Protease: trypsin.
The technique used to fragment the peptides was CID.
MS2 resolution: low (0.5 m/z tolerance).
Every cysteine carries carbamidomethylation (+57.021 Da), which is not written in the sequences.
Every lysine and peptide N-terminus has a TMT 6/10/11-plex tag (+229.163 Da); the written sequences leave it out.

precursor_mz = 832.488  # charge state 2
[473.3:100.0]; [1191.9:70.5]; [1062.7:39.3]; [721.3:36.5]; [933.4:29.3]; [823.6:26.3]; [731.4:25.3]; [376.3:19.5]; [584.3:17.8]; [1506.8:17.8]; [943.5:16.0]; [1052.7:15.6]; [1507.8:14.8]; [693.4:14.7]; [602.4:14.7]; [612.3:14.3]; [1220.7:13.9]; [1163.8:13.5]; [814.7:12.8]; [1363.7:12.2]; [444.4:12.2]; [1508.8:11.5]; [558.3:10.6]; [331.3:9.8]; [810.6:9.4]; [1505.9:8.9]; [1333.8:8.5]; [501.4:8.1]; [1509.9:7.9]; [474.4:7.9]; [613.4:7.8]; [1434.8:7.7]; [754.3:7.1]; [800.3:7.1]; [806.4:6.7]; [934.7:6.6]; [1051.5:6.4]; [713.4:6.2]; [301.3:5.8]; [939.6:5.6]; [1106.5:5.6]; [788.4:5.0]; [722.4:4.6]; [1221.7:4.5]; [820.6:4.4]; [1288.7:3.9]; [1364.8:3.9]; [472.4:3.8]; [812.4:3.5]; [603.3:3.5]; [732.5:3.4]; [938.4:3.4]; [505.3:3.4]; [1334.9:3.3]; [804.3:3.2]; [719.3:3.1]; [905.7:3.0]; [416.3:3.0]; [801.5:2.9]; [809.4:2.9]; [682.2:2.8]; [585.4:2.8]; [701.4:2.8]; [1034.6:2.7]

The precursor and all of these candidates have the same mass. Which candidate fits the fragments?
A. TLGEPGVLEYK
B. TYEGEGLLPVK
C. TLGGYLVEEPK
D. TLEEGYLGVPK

(C)
Looking at matched b and y ions, we get 9 for A, 6 for B, 19 for C and 9 for D.

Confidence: near certain
Peak assignments: [(376.3, "y1"), (602.4, "y3"), (731.4, "y4"), (943.5, "y6"), (472.4, "y6 2+"), (1106.5, "y7"), (1163.8, "y8"), (1220.7, "y9"), (1333.8, "y10"), (331.3, "b1"), (444.4, "b2"), (501.4, "b3"), (558.3, "b4"), (721.3, "b5"), (933.4, "b7"), (1062.7, "b8"), (1191.9, "b9"), (1288.7, "b10"), (584.3, "y3-H2O"), (713.4, "y4-H2O"), (812.4, "y5-H2O"), (416.3, "a2"), (693.4, "a5"), (905.7, "a7"), (1034.6, "a8"), (473.3, "y2 or a3"), (823.6, "p-H2O 2+"), (603.3, "y3 13C"), (722.4, "b5 13C"), (732.5, "y4 13C"), (1221.7, "y9 13C"), (1334.9, "y10 13C")]